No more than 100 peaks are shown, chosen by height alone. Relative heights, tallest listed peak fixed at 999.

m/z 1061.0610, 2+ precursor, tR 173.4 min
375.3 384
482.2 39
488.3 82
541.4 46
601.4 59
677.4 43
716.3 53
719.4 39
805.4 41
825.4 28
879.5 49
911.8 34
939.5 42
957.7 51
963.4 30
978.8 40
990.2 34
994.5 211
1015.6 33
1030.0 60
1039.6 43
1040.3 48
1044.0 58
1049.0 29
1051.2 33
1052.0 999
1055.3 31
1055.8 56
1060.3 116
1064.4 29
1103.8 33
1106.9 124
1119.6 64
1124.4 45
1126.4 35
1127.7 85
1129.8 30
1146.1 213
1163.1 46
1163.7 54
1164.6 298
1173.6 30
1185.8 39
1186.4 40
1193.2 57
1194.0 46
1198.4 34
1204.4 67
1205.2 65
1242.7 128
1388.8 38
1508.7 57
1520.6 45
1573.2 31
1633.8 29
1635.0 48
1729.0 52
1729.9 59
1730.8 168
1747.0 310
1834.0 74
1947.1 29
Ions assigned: 375.3 is y3 | 482.2 is b5-H2O | 488.3 is y4 | 601.4 is y5 | 716.3 is y6 | 879.5 is y7 | 939.5 is b9-H2O | 957.7 is b9 | 994.5 is y8 | 1052.0 is parent-H2O^2 | 1127.7 is b11 | 1164.6 is y10 | 1242.7 is b12 | 1388.8 is b13-NH3 | 1508.7 is y13 | 1520.6 is b14 | 1633.8 is b15 | 1729.0 is b16-H2O | 1747.0 is b16 | 1834.0 is b17 | 1947.1 is b18
First choice: LVSTVLENTGLDYDLISLR, probability 0.99
Mods: none; Elemental formula: C94H157N23O32; Calculated mass: 2120.1365 Da; Share of listed intensity explained: 59%; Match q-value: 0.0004

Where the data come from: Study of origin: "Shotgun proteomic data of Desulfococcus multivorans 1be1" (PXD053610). Source species: Desulfococcus multivorans DSM 2059. Proteogenomic study of how Desulfobacteraceae sulfate-reducing bacteria achieve nutritional versatility. Desulfococcus multivorans 1be1 was grown on many single substrates (17 conditions), and whole-cell soluble proteomes from three biological replicates per substrate were profiled by shotgun LC-MS/MS to find substrate-specific and constitutive proteins. For digestion, trypsin was used. Analysis was carried out on Bruker Daltonics amaZon series. Low-resolution MS/MS; allow 0.5 m/z on fragment masses.